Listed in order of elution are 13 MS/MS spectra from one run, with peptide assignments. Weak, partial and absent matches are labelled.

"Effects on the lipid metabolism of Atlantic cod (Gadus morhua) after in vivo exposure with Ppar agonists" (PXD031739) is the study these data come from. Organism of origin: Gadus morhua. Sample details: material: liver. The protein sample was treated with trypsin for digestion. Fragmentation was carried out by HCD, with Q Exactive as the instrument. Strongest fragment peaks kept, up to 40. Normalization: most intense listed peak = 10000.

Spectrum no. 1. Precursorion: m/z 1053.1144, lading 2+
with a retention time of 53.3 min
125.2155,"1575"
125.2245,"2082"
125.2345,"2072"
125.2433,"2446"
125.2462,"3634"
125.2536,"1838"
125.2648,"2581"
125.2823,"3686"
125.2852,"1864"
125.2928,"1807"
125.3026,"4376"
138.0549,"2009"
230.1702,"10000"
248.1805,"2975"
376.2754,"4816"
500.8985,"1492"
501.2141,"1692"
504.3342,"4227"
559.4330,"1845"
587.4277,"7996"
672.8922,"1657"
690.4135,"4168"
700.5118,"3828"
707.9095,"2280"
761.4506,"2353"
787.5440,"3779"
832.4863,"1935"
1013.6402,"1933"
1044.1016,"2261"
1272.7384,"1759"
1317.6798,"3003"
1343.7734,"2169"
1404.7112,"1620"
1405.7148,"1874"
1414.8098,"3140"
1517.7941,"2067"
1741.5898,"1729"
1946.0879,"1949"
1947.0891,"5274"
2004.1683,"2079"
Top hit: (tmt)-K(tmt)LSPEMQAAWQK(tmt) isolated at M+1 (0.99)
Mods: a TMT 6/10/11-plex tag on the N-terminus, a TMT 6/10/11-plex tag on K1 and a TMT 6/10/11-plex tag on K12
Theoretical neutral mass: 2103.2119 Da
Matched intensity: 58%
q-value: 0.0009
Protein match: Hemoglobin subunit beta-1 (hbb1, P84610)
Assigned peaks: {"230.1702": "whole tag", "376.2754": "y_1+", "504.3342": "y_2+", "559.4330": "a_1+", "587.4277": "b_1+", "690.4135": "y_3+", "700.5118": "b_2+", "707.9095": "b_9++", "761.4506": "y_4+", "787.5440": "b_3+", "832.4863": "y_5+", "1013.6402": "b_5+", "1044.1016": "parent-NH3++", "1272.7384": "b_7+", "1317.6798": "y_9+", "1343.7734": "b_8+", "1404.7112": "y_10+", "1405.7148": "y_10+ isotope", "1414.8098": "b_9+", "1517.7941": "y_11+"}

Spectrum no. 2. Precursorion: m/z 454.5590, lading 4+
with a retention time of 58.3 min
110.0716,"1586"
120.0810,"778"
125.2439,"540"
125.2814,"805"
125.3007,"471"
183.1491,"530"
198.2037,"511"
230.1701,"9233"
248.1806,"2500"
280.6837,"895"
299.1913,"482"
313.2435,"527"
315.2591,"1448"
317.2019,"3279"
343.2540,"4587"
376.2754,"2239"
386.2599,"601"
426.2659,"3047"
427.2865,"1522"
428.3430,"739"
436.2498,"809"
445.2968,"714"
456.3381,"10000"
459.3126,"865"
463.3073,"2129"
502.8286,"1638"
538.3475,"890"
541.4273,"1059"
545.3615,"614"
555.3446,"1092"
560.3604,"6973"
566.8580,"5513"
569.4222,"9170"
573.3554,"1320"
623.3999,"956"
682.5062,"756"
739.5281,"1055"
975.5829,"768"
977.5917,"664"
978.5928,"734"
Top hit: (tmt)-ILILGASK(tmt)PSK(tmt) isolated at M+1 (0.99)
Mods: a TMT 6/10/11-plex tag on the N-terminus, a TMT 6/10/11-plex tag on K8 and a TMT 6/10/11-plex tag on K11
Theoretical neutral mass: 1813.2009 Da
Matched intensity: 74%
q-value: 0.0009
Assigned peaks: {"230.1701": "whole tag", "280.6837": "y_3++", "315.2591": "a_1+", "343.2540": "b_1+", "376.2754": "y_1+", "428.3430": "a_2+", "445.2968": "y_2-H2O+", "456.3381": "b_2+", "459.3126": "y_4++", "463.3073": "y_2+", "502.8286": "y_5++", "538.3475": "y_6++", "541.4273": "a_3+", "560.3604": "y_3+", "566.8580": "y_7++", "569.4222": "b_3+", "573.3554": "int(GASK(tmt))", "623.3999": "y_8++", "682.5062": "b_4+", "739.5281": "b_5+"}

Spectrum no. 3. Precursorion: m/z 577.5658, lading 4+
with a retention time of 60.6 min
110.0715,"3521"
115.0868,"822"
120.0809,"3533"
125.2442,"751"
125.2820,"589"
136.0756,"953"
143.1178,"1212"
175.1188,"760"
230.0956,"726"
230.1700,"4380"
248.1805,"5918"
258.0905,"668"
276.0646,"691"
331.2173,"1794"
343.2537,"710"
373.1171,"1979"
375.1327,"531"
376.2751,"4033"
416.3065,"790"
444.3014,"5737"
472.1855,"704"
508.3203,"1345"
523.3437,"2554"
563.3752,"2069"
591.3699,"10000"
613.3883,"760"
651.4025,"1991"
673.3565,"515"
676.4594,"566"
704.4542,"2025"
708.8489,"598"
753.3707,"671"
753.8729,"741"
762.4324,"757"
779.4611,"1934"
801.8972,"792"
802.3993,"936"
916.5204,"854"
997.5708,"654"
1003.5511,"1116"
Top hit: (tmt)-TLFIPC(cam)DVQSHQQFK(tmt) isolated at M+1 (0.99)
Mods: a TMT 6/10/11-plex tag on the N-terminus, carbamidomethylation on C6 and a TMT 6/10/11-plex tag on K15
Theoretical neutral mass: 2305.2295 Da
Matched intensity: 79%
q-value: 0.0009
Protein match: 15-hydroxyprostaglandin dehydrogenase [NAD(+)] (zgc:56585, A0A8C5B5R8)
Assigned peaks: {"110.0715": "immonium H", "120.0809": "immonium F", "230.0956": "int(PC(cam)-CO)", "230.1700": "whole tag", "258.0905": "int(PC(cam))", "276.0646": "int(C(cam)D)", "331.2173": "b_1+", "373.1171": "int(PC(cam)D)", "375.1327": "int(C(cam)DV)", "376.2751": "y_1+", "416.3065": "a_2+", "444.3014": "b_2+", "472.1855": "int(PC(cam)DV)", "523.3437": "y_2+", "563.3752": "a_3+", "591.3699": "b_3+", "651.4025": "y_3+", "673.3565": "y_9++", "676.4594": "a_4+", "704.4542": "b_4+", "753.3707": "y_10++", "753.8729": "y_10++ isotope", "762.4324": "y_4-NH3+", "779.4611": "y_4+", "801.8972": "y_11++", "802.3993": "y_11++ isotope", "916.5204": "y_5+", "1003.5511": "y_6+"}

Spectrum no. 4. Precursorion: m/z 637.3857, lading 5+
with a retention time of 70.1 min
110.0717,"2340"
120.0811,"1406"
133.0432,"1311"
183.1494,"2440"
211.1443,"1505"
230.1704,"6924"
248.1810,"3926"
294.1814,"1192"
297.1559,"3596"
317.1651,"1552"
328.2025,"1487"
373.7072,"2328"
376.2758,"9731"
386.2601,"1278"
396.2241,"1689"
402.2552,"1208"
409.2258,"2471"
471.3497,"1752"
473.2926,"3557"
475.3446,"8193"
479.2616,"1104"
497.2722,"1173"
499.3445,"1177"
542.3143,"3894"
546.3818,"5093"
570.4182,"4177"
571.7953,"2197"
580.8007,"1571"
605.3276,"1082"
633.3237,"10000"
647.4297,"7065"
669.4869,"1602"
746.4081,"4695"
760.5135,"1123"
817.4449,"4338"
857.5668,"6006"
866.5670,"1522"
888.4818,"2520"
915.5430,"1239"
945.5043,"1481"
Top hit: (tmt)-TAAC(cam)LAAGNTVVLK(tmt)PAQVTPLTAVK(tmt) isolated at M+1 (0.98)
Mods: a TMT 6/10/11-plex tag on the N-terminus, carbamidomethylation on C4, a TMT 6/10/11-plex tag on K14 and a TMT 6/10/11-plex tag on K25
Theoretical neutral mass: 3180.8877 Da
Matched intensity: 75%
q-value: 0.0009
Protein match: 10-formyltetrahydrofolate dehydrogenase (aldh1l1, A0A8C5B7S4)
Assigned peaks: {"133.0432": "immonium C(cam)", "183.1494": "int(PL-CO)", "211.1443": "int(PL)", "230.1704": "whole tag", "297.1559": "int(PAQ)", "376.2758": "y_1+", "396.2241": "int(PAQV)", "402.2552": "b_2+", "471.3497": "int(LK(tmt))", "473.2926": "b_3+", "475.3446": "y_2+", "497.2722": "int(PAQVT)", "546.3818": "y_3+", "570.4182": "int(VLK(tmt))", "605.3276": "a_4+", "633.3237": "b_4+", "647.4297": "y_4+", "669.4869": "int(VVLK(tmt))", "746.4081": "b_5+", "760.5135": "y_5+", "817.4449": "b_6+", "857.5668": "y_6+", "888.4818": "b_7+", "945.5043": "b_8+"}

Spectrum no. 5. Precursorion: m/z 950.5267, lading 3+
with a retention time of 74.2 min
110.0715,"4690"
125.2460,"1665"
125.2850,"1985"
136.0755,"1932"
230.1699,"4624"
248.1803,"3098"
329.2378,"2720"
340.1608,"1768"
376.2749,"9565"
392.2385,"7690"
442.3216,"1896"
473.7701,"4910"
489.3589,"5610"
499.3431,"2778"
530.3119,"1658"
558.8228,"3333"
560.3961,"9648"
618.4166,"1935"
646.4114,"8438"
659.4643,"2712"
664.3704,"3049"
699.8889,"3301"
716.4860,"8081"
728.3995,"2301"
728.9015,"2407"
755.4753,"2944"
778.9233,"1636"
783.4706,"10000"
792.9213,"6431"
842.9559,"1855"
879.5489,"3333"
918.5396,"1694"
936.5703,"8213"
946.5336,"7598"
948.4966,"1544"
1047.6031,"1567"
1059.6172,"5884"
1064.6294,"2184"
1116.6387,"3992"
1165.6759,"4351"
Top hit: (tmt)-VIGFHYLGPNAGEVTQGYGVAIK(tmt) isolated at M+1 (0.99)
Mods: a TMT 6/10/11-plex tag on the N-terminus and a TMT 6/10/11-plex tag on K23
Theoretical neutral mass: 2847.5689 Da
Matched intensity: 94%
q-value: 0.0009
Assigned peaks: {"110.0715": "immonium H", "136.0755": "immonium Y", "230.1699": "whole tag", "329.2378": "b_1+", "340.1608": "int(GPNA)", "376.2749": "y_1+", "392.2385": "b_5++", "442.3216": "b_2+", "473.7701": "b_6++", "489.3589": "y_2+", "499.3431": "b_3+", "530.3119": "b_7++", "558.8228": "b_8++", "560.3961": "y_3+", "618.4166": "a_4+", "646.4114": "b_4+", "659.4643": "y_4+", "664.3704": "b_10++", "699.8889": "b_11++", "716.4860": "y_5+", "728.3995": "b_12++", "728.9015": "b_12++ isotope", "755.4753": "a_5+", "783.4706": "b_5+", "792.9213": "b_13++", "879.5489": "y_6+", "918.5396": "a_6+", "936.5703": "y_7+", "946.5336": "b_6+", "948.4966": "b_16-NH3++", "1047.6031": "y_8-NH3+", "1059.6172": "b_7+", "1064.6294": "y_8+", "1116.6387": "b_8+", "1165.6759": "y_9+"}

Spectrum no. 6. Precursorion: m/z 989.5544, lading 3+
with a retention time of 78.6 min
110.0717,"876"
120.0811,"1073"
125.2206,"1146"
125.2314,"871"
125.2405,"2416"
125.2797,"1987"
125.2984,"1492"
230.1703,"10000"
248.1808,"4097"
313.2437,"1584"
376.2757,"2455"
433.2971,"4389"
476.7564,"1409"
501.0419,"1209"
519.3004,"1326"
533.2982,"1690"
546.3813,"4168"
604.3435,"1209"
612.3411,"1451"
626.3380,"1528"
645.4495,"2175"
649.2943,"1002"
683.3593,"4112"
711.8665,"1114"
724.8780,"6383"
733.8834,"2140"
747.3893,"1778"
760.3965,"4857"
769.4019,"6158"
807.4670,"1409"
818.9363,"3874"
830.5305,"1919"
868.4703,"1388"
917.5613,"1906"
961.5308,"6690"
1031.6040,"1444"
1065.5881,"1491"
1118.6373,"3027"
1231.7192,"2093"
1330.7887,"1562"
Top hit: (tmt)-EALH(cam)NTLWNTAVVISNSGQVLGK(tmt) (0.65) / none of these (0.35)
Assigned peaks: {"110.0717": "immonium H", "230.1703": "whole tag", "376.2757": "y_1+", "433.2971": "y_2+", "476.7564": "b_6++", "533.2982": "b_7++", "546.3813": "y_3+", "626.3380": "b_8++", "645.4495": "y_4+", "683.3593": "b_9++", "724.8780": "b_10-H2O++", "733.8834": "b_10++", "760.3965": "b_11-H2O++", "769.4019": "b_11++", "818.9363": "b_12++", "830.5305": "y_6+", "868.4703": "b_13++", "917.5613": "y_7+", "1031.6040": "y_8+", "1065.5881": "b_7+", "1118.6373": "y_9+", "1231.7192": "y_10+", "1330.7887": "y_11+"}

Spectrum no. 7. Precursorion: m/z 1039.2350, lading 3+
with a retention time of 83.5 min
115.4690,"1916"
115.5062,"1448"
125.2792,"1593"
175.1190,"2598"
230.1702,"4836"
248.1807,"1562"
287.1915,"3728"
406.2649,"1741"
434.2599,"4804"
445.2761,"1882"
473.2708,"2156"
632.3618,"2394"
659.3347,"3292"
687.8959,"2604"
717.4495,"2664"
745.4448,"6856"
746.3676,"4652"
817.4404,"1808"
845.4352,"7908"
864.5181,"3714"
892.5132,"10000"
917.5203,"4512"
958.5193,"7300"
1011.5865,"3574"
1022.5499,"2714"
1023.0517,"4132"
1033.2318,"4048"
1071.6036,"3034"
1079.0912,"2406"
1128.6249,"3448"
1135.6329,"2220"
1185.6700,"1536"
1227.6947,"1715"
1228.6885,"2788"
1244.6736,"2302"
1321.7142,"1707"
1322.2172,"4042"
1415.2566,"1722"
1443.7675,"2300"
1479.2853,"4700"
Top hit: (tmt)-GWGESVIIGVAGAGQEISTRPFQLVTGR isolated at M+1 (0.90)
Mods: a TMT 6/10/11-plex tag on the N-terminus
Theoretical neutral mass: 3113.6825 Da
Matched intensity: 61%
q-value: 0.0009
Protein match: S-(hydroxymethyl)glutathione dehydrogenase (LOC115552326, A0A8C5AC49)
Assigned peaks: {"175.1190": "y_1+", "230.1702": "whole tag", "287.1915": "b_1+", "445.2761": "a_2+", "473.2708": "b_2+", "659.3347": "b_4+", "687.8959": "y_12++", "746.3676": "b_5+", "817.4404": "a_6+", "845.4352": "b_6+", "917.5203": "y_8+", "958.5193": "b_7+", "1022.5499": "y_20++", "1023.0517": "y_20++ isotope", "1033.2318": "parent-NH3+++", "1071.6036": "b_8+", "1079.0912": "y_21++", "1128.6249": "b_9+", "1135.6329": "y_22++", "1227.6947": "b_10+", "1228.6885": "y_24++", "1244.6736": "y_11-NH3+", "1321.7142": "y_26++", "1322.2172": "y_26++ isotope"}

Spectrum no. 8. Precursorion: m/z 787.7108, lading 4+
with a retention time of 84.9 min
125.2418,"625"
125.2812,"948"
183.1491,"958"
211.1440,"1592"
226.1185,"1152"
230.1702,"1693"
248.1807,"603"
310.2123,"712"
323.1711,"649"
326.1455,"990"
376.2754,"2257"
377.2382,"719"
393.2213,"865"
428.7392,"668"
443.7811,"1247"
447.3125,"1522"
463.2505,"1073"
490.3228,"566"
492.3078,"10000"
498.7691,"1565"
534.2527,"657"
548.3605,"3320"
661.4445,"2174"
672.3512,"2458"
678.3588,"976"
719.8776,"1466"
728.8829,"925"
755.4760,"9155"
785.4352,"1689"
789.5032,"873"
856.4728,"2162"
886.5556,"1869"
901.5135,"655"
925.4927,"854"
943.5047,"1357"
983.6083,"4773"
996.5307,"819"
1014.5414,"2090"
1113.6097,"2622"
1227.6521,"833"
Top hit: (tmt)-QANELASAVNQTLLTAPLVPPQLTAK(tmt) isolated at M+1 (0.99)
Mods: a TMT 6/10/11-plex tag on the N-terminus and a TMT 6/10/11-plex tag on K26
Theoretical neutral mass: 3145.8116 Da
Matched intensity: 69%
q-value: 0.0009
Protein match: NADH-ubiquinone oxidoreductase 75 kDa subunit, mitochondrial (LOC115542279, A0A8C5BI75)
Assigned peaks: {"183.1491": "int(PL-CO)", "211.1440": "int(PL)", "226.1185": "int(PQ)", "230.1702": "whole tag", "310.2123": "int(PLV)", "323.1711": "int(PPQ)", "376.2754": "y_1+", "443.7811": "y_6++", "447.3125": "y_2+", "492.3078": "y_7++", "548.3605": "y_3+", "661.4445": "y_4+", "672.3512": "b_4+", "785.4352": "b_5+", "789.5032": "y_5+", "856.4728": "b_6+", "886.5556": "y_6+", "925.4927": "b_7-H2O+", "943.5047": "b_7+", "983.6083": "y_7+", "996.5307": "b_8-H2O+", "1014.5414": "b_8+", "1113.6097": "b_9+", "1227.6521": "b_10+"}

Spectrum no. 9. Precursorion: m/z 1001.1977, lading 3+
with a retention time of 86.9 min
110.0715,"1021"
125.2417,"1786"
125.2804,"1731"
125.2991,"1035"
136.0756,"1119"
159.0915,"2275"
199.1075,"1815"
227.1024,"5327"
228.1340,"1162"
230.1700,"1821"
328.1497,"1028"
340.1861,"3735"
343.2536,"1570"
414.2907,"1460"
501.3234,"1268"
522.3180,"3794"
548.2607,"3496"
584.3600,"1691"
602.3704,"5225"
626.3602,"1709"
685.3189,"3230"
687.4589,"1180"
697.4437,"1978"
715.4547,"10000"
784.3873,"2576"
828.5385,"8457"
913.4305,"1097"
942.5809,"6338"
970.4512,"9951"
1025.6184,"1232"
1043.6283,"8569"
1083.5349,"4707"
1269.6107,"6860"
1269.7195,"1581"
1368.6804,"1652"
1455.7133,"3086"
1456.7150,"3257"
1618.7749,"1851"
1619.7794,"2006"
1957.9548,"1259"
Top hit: (tmt)-IASTILNTPELYSVWLGEVHGMANR isolated at M+1 (0.99)
Mods: a TMT 6/10/11-plex tag on the N-terminus
Theoretical neutral mass: 2999.5742 Da
Matched intensity: 92%
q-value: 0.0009
Protein match: Aspartate aminotransferase (got2b, A0A8C5BWP0)
Assigned peaks: {"110.0715": "immonium H", "136.0756": "immonium Y", "159.0915": "immonium W", "199.1075": "int(TP)", "227.1024": "int(PE)", "228.1340": "int(LN)", "230.1700": "whole tag", "328.1497": "int(TPE)", "340.1861": "int(PEL)", "343.2536": "b_1+", "414.2907": "b_2+", "501.3234": "b_3+", "548.2607": "y_5+", "584.3600": "b_4-H2O+", "602.3704": "b_4+", "685.3189": "y_6+", "687.4589": "a_5+", "697.4437": "b_5-H2O+", "715.4547": "b_5+", "784.3873": "y_7+", "828.5385": "b_6+", "913.4305": "y_8+", "942.5809": "b_7+", "970.4512": "y_9+", "1025.6184": "b_8-H2O+", "1043.6283": "b_8+", "1083.5349": "y_10+", "1269.6107": "y_11+", "1269.7195": "b_10+", "1368.6804": "y_12+", "1455.7133": "y_13+", "1456.7150": "y_13+ isotope", "1618.7749": "y_14+", "1619.7794": "y_14+ isotope", "1957.9548": "y_17+"}

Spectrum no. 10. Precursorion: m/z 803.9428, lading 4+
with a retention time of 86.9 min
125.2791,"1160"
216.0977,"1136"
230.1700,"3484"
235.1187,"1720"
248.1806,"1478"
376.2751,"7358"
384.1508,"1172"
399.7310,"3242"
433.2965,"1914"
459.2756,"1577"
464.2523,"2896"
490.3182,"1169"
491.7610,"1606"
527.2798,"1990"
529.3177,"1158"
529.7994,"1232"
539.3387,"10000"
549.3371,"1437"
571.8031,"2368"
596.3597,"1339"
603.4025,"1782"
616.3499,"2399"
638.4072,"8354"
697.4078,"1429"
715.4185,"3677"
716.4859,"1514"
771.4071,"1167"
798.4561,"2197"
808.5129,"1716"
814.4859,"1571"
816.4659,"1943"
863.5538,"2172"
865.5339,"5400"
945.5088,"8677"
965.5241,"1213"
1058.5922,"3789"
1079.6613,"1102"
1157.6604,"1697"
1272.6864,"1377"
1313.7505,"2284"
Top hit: (tmt)-GIESVTELVDANTIVNTM(ox)TLGGIVYK(tmt) isolated at M+1 (0.75) / (tmt)-GIESVTELVDAN(deam)TIVNTM(ox)TLGGIVYK(tmt) (0.10) / (tmt)-GIESVTELVDANTIVN(deam)TM(ox)TLGGIVYK(tmt) (0.10)
Protein match: Fatty acid-binding protein, liver (fabp1, A0A8C4Z617)
Assigned peaks, assuming the first: {"216.0977": "int(NT)", "230.1700": "whole tag", "376.2751": "y_1+", "529.3177": "b_3+", "539.3387": "y_2+", "616.3499": "b_4+", "638.4072": "y_3+", "697.4078": "b_5-H2O+", "715.4185": "b_5+", "798.4561": "b_6-H2O+", "808.5129": "y_5+", "816.4659": "b_6+", "865.5339": "y_6+", "945.5088": "b_7+", "1058.5922": "b_8+", "1079.6613": "y_8+", "1157.6604": "b_9+", "1272.6864": "b_10+"}

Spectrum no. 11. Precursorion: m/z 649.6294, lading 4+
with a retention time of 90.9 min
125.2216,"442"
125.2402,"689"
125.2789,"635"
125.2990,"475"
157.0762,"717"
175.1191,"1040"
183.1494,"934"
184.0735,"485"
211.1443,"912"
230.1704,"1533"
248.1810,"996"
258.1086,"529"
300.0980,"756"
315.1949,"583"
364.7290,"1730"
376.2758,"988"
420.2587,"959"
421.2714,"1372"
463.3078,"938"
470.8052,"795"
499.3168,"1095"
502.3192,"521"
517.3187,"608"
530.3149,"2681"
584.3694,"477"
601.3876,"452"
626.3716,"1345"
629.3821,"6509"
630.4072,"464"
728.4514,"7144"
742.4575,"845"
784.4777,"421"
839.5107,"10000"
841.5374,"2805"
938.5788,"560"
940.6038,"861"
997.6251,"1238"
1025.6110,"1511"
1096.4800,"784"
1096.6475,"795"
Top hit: (tmt)-SGGVVVLVGLGAEMASVPLVNAAVR isolated at M+1 (0.95)
Mods: a TMT 6/10/11-plex tag on the N-terminus
Theoretical neutral mass: 2593.4828 Da
Matched intensity: 71%
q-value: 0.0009
Protein match: Sorbitol dehydrogenase (nip7, A0A8C5AGA9)
Assigned peaks: {"175.1191": "y_1+", "183.1494": "int(PL-CO)", "211.1443": "int(PL)", "230.1704": "whole tag", "258.1086": "int(GAE)", "420.2587": "y_8++", "502.3192": "a_4+", "530.3149": "b_4+", "601.3876": "a_5+", "629.3821": "b_5+", "728.4514": "b_6+", "742.4575": "y_7+", "839.5107": "y_8+", "841.5374": "b_7+", "938.5788": "y_9+", "940.6038": "b_8+", "997.6251": "b_9+", "1025.6110": "y_10+", "1096.6475": "y_11+"}

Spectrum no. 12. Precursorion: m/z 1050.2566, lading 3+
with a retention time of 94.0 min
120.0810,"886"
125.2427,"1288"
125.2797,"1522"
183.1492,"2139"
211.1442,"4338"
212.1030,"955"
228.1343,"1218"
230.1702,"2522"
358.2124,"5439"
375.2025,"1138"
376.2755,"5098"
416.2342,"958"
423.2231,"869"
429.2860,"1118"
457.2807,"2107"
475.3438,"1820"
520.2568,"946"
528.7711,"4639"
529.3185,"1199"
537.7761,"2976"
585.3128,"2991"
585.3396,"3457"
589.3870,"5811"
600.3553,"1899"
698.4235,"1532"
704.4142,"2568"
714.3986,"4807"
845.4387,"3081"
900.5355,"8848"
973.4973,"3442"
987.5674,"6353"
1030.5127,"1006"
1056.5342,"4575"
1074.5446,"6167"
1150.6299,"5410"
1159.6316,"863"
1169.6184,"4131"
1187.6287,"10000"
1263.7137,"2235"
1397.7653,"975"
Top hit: (tmt)-GEIANMQTIPLFVQLLYSPVDNVK(tmt) isolated at M+1 (0.98)
Mods: a TMT 6/10/11-plex tag on the N-terminus and a TMT 6/10/11-plex tag on K24
Theoretical neutral mass: 3146.7455 Da
Matched intensity: 85%
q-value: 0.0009
Assigned peaks: {"120.0810": "immonium F", "183.1492": "int(IP-CO)", "211.1442": "int(IP)", "228.1343": "int(VQ)", "230.1702": "whole tag", "358.2124": "int(PLF)", "375.2025": "int(FVQ)", "376.2755": "y_1+", "416.2342": "b_2+", "457.2807": "int(PLFV)", "475.3438": "y_2+", "529.3185": "b_3+", "585.3396": "int(PLFVQ)", "589.3870": "y_3+", "600.3553": "b_4+", "698.4235": "int(PLFVQL)", "704.4142": "y_4+", "714.3986": "b_5+", "845.4387": "b_6+", "900.5355": "y_6+", "973.4973": "b_7+", "987.5674": "y_7+", "1056.5342": "b_8-H2O+", "1074.5446": "b_8+", "1150.6299": "y_8+", "1159.6316": "a_9+", "1169.6184": "b_9-H2O+", "1187.6287": "b_9+", "1263.7137": "y_9+", "1397.7653": "b_11+"}

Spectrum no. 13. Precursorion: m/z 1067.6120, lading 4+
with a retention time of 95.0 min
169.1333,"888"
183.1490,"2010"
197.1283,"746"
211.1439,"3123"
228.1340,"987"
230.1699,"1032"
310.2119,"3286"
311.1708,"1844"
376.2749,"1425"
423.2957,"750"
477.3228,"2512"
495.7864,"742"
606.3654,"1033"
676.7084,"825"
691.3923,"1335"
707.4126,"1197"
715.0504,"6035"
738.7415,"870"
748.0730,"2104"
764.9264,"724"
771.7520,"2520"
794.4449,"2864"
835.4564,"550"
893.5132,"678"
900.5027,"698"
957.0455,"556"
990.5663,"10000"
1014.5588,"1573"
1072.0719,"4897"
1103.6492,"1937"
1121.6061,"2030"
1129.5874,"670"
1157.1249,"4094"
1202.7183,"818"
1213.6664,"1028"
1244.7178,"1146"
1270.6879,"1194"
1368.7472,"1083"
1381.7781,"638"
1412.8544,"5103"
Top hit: (tmt)-EREFLQVLHFGTLLDDVAINLTVPIVLPVSTETK(tmt) isolated at M+2 (0.98)
Mods: a TMT 6/10/11-plex tag on the N-terminus and a TMT 6/10/11-plex tag on K34
Theoretical neutral mass: 4264.4128 Da
Matched intensity: 95%
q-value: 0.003
Protein match: 3'-phosphoadenosine 5'-phosphosulfate synthase 2a (LOC115559783, A0A8C5AM64)
Assigned peaks: {"169.1333": "int(VP-CO)", "183.1490": "int(PI-CO)", "197.1283": "int(VP)", "211.1439": "int(PI)", "228.1340": "int(QV)", "230.1699": "whole tag", "310.2119": "int(VPI)", "376.2749": "y_1+", "423.2957": "int(PIVL)", "477.3228": "y_2+", "495.7864": "y_7++", "606.3654": "y_3+", "676.7084": "b_15+++", "691.3923": "b_9++", "707.4126": "y_4+", "715.0504": "b_16+++", "748.0730": "b_17+++", "764.9264": "b_10++", "771.7520": "b_18+++", "794.4449": "y_5+", "893.5132": "y_6+", "900.5027": "b_13++", "957.0455": "b_14++", "990.5663": "y_7+", "1014.5588": "b_15++", "1072.0719": "b_16++", "1103.6492": "y_8+", "1121.6061": "b_17++", "1157.1249": "b_18++", "1202.7183": "y_9+", "1213.6664": "b_19++", "1244.7178": "b_8+", "1270.6879": "b_20++", "1368.7472": "b_22-H2O++", "1381.7781": "b_9+", "1412.8544": "y_11+"}